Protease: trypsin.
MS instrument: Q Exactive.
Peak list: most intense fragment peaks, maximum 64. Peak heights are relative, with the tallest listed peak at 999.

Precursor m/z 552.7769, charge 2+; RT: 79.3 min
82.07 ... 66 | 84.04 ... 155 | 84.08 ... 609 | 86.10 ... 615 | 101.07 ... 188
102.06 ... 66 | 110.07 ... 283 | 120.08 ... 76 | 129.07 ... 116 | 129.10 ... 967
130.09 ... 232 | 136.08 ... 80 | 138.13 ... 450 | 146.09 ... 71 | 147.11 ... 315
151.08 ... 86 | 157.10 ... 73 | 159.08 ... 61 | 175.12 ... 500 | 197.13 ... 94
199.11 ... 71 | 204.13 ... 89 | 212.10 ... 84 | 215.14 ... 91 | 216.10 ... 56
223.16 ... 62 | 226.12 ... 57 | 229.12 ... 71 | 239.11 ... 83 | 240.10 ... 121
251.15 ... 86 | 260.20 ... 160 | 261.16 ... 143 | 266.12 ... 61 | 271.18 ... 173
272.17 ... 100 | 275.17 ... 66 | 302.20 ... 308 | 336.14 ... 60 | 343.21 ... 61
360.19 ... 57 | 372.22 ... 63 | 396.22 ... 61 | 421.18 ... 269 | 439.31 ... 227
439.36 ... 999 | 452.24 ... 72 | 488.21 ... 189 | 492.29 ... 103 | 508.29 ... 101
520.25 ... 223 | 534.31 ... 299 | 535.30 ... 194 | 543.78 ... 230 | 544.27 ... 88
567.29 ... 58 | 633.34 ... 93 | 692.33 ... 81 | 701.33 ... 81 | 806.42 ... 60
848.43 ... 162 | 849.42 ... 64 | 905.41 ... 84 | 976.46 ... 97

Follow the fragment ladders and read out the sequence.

The precursor is at m/z 552.7769, its charge is 2+, and its neutral mass is 1103.539 Da.

Stepping through the y ions from the C-terminus, beginning from water plus a proton (19.018):
y1 147.11: +128.09 = K
y2 204.13: +57.02 = G
y3 261.16: +57.03 = G
y4 421.18: +160.02 = C(+57.02)
y5 520.25: +99.07 = V
y6 633.34: +113.09 = L/I
y? 848.43: +215.09 = maybe N + T, or Q + S; order not shown
Step from the final y ion to the whole peptide (MH+): 256.12 = a mass that would fit Q + Q

So far the sequence reads <256.12><215.09>LVC(cam)GGK, with masses in place of the unread parts. Leu and Ile weigh the same, so both are written L.

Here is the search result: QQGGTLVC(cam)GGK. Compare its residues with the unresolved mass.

256.12 = QQ (calculated 256.117)
215.09 = GGT (calculated 215.091)
Its calculated mass is 1103.539 Da, and the precursor gives 1103.539.

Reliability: secure
Fragment assignments: 84.04 (imm Q-NH3) | 84.08 (imm K-NH3) | 86.10 (imm L/I) | 101.07 (a1) | 129.10 (y1-H2O) | 130.09 (y1-NH3) | 147.11 (y1) | 204.13 (y2) | 216.10 (internal GGT) | 239.11 (b2-H2O) | 240.10 (b2-NH3) | 261.16 (y3) | 421.18 (y4) | 520.25 (y5) | 543.78 (prec-H2O^2) | 544.27 (prec-NH3^2) | 567.29 (b6-H2O) | 633.34 (y6) | 848.43 (y9)